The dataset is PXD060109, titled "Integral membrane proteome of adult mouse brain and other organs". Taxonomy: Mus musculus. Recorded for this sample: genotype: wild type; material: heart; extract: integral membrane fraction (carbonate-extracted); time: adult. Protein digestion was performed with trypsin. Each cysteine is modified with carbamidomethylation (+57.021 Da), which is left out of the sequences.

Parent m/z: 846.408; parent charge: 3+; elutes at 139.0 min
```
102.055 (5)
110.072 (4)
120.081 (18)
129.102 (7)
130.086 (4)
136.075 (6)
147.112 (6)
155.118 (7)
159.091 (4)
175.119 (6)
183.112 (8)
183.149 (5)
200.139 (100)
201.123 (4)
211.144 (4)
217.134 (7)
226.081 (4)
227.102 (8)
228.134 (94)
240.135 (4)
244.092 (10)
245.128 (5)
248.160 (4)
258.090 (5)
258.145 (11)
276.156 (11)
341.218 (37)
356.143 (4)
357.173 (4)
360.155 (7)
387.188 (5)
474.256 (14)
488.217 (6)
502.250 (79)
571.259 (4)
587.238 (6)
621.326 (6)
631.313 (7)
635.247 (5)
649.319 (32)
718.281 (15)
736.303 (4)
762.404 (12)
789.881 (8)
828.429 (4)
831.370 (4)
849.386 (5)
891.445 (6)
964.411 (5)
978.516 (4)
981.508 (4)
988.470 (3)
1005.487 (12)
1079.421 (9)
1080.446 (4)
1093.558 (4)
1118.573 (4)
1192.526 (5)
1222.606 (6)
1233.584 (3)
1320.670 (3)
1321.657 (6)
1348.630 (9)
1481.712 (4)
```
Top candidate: NIIPFDQM(+15.99)TIDDLNEIFPET(+27.99)K [90%]
Formula: C113H173N25O39S
Share of listed intensity explained: 74%
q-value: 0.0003
Organism: Mus musculus
Peaks accounted for: a2 at 200.14 | b2 at 228.13 | y4 at 502.25 | b3 at 341.22 | y5 at 649.32 | imm F at 120.08 | y6 at 762.40 | y8 at 1005.49 | y2-H2O at 258.15 | y2 at 276.16 | DQ internal at 244.09 | y11 at 1348.63 | PE internal at 227.10 | PFD internal at 360.16 | PF-CO internal at 217.13 | y1-H2O at 129.10 | y5-H2O at 631.31 | PFDQ internal at 488.22 | y7 at 891.45 | y1 at 147.11 | PF internal at 245.13 | PFDQM(+15.99) internal at 635.25 | y3-H2O at 387.19 | imm E at 102.06 | IP-CO internal at 183.15 | IP internal at 211.14 | PET(+27.99) internal at 356.14 | b7 at 828.43 | y9 at 1118.57 | y1-NH3 at 130.09 | y8-NH3 at 988.47